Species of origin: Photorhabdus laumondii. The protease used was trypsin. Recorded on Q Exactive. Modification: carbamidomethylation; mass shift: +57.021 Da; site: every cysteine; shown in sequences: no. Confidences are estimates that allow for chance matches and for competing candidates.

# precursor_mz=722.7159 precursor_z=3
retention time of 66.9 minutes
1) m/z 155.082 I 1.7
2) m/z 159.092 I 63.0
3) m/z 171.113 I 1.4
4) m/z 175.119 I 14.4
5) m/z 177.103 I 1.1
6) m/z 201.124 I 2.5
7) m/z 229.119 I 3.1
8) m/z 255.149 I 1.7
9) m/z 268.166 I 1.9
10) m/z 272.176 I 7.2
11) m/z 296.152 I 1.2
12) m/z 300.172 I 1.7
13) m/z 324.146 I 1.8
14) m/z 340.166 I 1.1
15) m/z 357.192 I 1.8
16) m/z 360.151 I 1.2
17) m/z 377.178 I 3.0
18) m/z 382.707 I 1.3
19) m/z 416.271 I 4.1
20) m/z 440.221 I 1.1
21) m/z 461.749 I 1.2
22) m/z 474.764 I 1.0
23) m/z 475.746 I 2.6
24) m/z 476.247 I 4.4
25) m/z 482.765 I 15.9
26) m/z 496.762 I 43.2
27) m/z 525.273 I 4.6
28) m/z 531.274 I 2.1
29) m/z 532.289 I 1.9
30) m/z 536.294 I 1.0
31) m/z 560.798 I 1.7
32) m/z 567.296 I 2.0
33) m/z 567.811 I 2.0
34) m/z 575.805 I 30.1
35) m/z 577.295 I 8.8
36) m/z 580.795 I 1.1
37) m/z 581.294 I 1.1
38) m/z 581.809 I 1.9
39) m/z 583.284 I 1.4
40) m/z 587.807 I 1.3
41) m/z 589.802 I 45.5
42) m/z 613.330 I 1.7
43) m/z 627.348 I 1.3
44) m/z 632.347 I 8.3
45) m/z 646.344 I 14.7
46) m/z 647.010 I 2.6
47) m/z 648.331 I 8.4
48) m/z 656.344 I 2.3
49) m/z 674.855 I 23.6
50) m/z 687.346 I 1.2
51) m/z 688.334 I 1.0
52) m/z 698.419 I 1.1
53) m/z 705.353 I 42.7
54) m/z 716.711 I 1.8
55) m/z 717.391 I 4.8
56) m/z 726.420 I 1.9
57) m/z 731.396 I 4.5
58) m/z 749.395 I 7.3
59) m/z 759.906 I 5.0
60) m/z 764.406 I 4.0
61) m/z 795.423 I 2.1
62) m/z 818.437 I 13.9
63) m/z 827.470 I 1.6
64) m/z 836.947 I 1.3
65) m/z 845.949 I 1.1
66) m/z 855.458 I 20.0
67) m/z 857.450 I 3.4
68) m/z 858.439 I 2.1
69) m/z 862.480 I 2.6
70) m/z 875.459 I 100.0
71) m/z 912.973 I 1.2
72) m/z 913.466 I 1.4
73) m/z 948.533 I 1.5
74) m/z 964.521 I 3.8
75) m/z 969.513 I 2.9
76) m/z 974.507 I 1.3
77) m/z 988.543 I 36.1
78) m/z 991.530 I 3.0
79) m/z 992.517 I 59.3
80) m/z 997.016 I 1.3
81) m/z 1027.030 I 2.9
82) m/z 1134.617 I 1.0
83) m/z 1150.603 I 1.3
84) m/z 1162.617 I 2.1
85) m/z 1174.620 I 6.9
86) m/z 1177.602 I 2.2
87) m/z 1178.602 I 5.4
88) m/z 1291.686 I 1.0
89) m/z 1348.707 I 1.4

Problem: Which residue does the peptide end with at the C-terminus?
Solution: Arginine [R].

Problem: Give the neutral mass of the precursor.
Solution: Subtract 1.00728 from the m/z and multiply the result by 3: 2165.126 Da.

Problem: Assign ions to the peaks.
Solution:
mz,ion
159.092,immonium W
171.113,internal IG
175.119,y1
201.124,a2
229.119,b2
272.176,internal WI-CO
296.152,internal HW-CO
300.172,internal WI
324.146,internal HW
357.192,internal WIG
360.151,y3-NH3
377.178,y3
476.247,y4
496.762,b8²⁺
536.294,internal RIEH
577.295,y5
580.795,b9-H2O²⁺
581.294,b9-NH3²⁺
589.802,b9²⁺
613.330,b5
646.344,b10²⁺
648.331,y6
656.344,y12²⁺
674.855,b11²⁺
687.346,y7-H2O
698.419,a6
705.353,y7
716.711,precursor-H2O³⁺
726.420,b6
731.396,b12²⁺
759.906,b13²⁺
795.423,b14²⁺
818.437,y8
827.470,a7
836.947,b15-H2O²⁺
845.949,b15²⁺
855.458,b7
857.450,y9-H2O
858.439,y9-NH3
875.459,y9
912.973,y16²⁺
913.466,y16²⁺ M+1
964.521,a8
969.513,y17²⁺
974.507,b8-H2O
988.543,y10
992.517,b8
1027.030,y18²⁺
1150.603,a9
1174.620,y11
1178.602,b9
1291.686,b10
1348.707,b11

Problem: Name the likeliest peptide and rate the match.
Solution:
  LDLDRIEHWIGLGATVSDR 99%

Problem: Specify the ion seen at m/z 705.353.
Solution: The ion y7 accounts for m/z 705.353: the last 7 residues (GATVSDR), charge 1+.

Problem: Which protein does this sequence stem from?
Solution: Small ribosomal subunit protein bS16 (rpsP, Q7N7A0), residues 52 to 70.